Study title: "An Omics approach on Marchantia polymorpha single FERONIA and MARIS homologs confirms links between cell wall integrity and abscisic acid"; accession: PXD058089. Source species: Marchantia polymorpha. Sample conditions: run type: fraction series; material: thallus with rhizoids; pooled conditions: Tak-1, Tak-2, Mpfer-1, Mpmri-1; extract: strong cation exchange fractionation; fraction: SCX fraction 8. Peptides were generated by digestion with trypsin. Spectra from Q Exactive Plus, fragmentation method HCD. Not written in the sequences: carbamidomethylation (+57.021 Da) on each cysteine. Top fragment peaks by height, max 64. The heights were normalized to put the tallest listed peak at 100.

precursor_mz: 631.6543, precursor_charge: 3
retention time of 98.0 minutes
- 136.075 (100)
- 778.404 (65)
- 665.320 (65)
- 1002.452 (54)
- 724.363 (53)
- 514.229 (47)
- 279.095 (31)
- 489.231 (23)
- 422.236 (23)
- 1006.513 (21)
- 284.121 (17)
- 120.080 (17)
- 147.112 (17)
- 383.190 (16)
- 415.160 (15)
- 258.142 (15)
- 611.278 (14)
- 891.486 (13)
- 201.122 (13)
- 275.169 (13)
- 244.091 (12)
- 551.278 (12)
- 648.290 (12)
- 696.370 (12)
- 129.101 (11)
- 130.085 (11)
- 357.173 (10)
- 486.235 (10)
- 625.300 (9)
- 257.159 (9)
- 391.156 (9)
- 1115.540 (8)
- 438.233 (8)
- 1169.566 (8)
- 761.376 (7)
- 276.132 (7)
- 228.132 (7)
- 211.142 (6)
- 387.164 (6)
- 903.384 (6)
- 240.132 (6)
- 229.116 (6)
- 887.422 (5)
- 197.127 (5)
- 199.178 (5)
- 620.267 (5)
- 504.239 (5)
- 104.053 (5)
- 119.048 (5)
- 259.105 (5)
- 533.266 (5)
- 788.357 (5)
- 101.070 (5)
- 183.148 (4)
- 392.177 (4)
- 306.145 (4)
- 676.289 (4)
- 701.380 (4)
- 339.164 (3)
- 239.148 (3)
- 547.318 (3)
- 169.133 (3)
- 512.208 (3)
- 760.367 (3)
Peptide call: VPADMPLYDILNEFQK (0.95)
Mods: none
Chemical formula: C87H133N19O26S
Calculated mass: 1891.9390 Da
Mass error: +1.1 ppm
Bond coverage: 13 of 15
Measured neutral mass: 1891.941 Da
Order not fixed by the main ion series: V1-P2, A3-D4
Explained peaks:
- 136.075 (100) (immonium Y)
- 778.404 (65) (y6)
- 665.320 (65) (y5)
- 1002.452 (54) (b9)
- 724.363 (53) (b7)
- 514.229 (47) (b5)
- 279.095 (31) (int(YD))
- 489.231 (23) (int(PLYD))
- 422.236 (23) (y3)
- 1006.513 (21) (y8)
- 284.121 (17) (int(PAD))
- 120.080 (17) (immonium F)
- 147.112 (17) (y1)
- 383.190 (16) (b4)
- 415.160 (15) (int(PADM))
- 258.142 (15) (y2-NH3)
- 611.278 (14) (b6)
- 891.486 (13) (y7)
- 201.122 (13) (int(DI-CO))
- 275.169 (13) (y2)
- 244.091 (12) (int(NE))
- 551.278 (12) (y4)
- 648.290 (12) (y5-NH3)
- 696.370 (12) (a7)
- 129.101 (11) (y1-H2O)
- 130.085 (11) (y1-NH3)
- 357.173 (10) (int(LNE))
- 486.235 (10) (a5)
- 625.300 (9) (int(PADMPL))
- 257.159 (9) (y2-H2O)
- 391.156 (9) (int(NEF))
- 1115.540 (8) (b10)
- 438.233 (8) (unknown)
- 1169.566 (8) (y9)
- 761.376 (7) (y6-NH3)
- 276.132 (7) (int(FQ))
- 228.132 (7) (int(LN))
- 211.142 (6) (int(PL))
- 387.164 (6) (unknown)
- 903.384 (6) (unknown)
- 240.132 (6) (unknown)
- 229.116 (6) (int(DI))
- 887.422 (5) (b8)
- 197.127 (5) (b2)
- 199.178 (5) (unknown)
- 620.267 (5) (unknown)
- 504.239 (5) (int(LNEF))
- 104.053 (5) (immonium M)
- 119.048 (5) (unknown)
- 259.105 (5) (unknown)
- 533.266 (5) (y4-H2O)
- 788.357 (5) (unknown)
- 101.070 (5) (immonium Q)
- 183.148 (4) (int(PL-CO))
- 392.177 (4) (int(LYD))
- 306.145 (4) (unknown)
- 676.289 (4) (unknown)
- 701.380 (4) (unknown)
- 339.164 (3) (int(LNE-H2O))
- 239.148 (3) (unknown)
- 547.318 (3) (unknown)
- 169.133 (3) (a2)
- 512.208 (3) (unknown)
- 760.367 (3) (unknown)